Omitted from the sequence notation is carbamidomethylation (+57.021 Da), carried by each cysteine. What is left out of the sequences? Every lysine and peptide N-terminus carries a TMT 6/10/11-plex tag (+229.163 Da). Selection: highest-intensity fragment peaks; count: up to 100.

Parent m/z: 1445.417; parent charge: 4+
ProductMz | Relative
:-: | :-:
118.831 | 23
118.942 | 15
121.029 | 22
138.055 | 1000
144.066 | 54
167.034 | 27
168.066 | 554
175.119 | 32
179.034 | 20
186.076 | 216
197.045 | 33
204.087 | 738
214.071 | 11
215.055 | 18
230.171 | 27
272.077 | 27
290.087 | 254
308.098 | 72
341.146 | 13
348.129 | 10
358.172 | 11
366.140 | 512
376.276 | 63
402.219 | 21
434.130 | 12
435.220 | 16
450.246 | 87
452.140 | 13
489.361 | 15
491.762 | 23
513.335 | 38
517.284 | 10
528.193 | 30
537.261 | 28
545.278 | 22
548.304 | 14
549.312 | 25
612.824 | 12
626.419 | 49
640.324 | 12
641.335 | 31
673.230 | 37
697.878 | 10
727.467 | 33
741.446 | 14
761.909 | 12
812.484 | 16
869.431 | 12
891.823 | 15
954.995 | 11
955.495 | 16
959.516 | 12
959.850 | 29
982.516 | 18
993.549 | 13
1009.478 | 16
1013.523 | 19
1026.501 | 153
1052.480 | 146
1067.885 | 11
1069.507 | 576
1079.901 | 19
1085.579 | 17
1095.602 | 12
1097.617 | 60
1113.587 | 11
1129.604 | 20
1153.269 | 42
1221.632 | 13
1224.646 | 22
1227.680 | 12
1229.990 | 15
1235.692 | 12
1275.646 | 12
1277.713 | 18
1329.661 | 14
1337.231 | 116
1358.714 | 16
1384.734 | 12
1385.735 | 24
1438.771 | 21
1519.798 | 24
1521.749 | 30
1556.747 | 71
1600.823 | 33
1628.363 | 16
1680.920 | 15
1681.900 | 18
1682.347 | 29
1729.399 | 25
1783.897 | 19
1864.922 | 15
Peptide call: GDTHTQILEGLQFNLTQTSEADIHK, glycosylated (about 2524 Da of glycan, composition uncertain)
Probability correct: 90%
Fragment ions: 138.055 HexNAc fragment oxonium, 144.066 HexNAc fragment oxonium, 168.066 HexNAc-2H2O oxonium, 186.076 HexNAc-H2O oxonium, 204.087 HexNAc oxonium, 230.171 intact tag, 366.140 HexHexNAc oxonium, 376.276 y1, 402.219 b2, 435.220 b6 2+, 491.762 b7 2+, 513.335 y2, 528.193 Hex2HexNAc oxonium, 548.304 b8 2+, 612.824 b9 2+, 626.419 y3, 640.324 b4, 641.335 b10 2+, 697.878 b11 2+, 741.446 y4, 761.909 b12 2+, 812.484 y5, 869.431 b6, 982.516 b7, 1085.579 Y0 3+, 1095.602 b8, 1129.604 y8, 1153.269 Y1 3+, 1224.646 b9, 1358.714 y10, 1729.399 Y1 2+

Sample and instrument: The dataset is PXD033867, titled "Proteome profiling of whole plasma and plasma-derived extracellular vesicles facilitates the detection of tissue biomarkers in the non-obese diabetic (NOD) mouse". organism=Mus musculus. Conditions of this sample: strain: NOD; fraction: HiRIEF fraction 02. Digestion of the proteins employed trypsin. These are HCD spectra acquired on Q Exactive HF.